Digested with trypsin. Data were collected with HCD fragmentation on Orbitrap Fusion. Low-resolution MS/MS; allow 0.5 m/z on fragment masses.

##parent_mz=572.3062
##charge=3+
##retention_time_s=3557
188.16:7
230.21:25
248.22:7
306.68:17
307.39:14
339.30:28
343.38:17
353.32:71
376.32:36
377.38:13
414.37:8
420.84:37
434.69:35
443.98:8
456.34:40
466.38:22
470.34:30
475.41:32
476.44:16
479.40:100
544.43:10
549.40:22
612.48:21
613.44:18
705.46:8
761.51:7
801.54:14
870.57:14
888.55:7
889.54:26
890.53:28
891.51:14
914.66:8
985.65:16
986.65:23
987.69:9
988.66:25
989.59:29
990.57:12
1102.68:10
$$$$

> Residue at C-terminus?
K (lysine).

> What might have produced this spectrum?
1) [+229.1629]-M[+15.9949]HYVDPDHVK[+229.1629]	98%

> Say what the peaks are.
376.32: y1, 475.41: y2, 612.48: y3, 306.68: y3(2+), 470.34: y6(2+), 339.30: b3(2+), 988.66: b6, 414.37: b8(3+)

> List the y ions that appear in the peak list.
y1, y2, y3 and y6.

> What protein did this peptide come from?
Lactosylceramide alpha-2,3-sialyltransferase (ST3GAL5, Q9UNP4), residues 97 to 106.

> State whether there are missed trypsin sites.
Missed sites: 0.

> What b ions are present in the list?
b3, b6 and b8.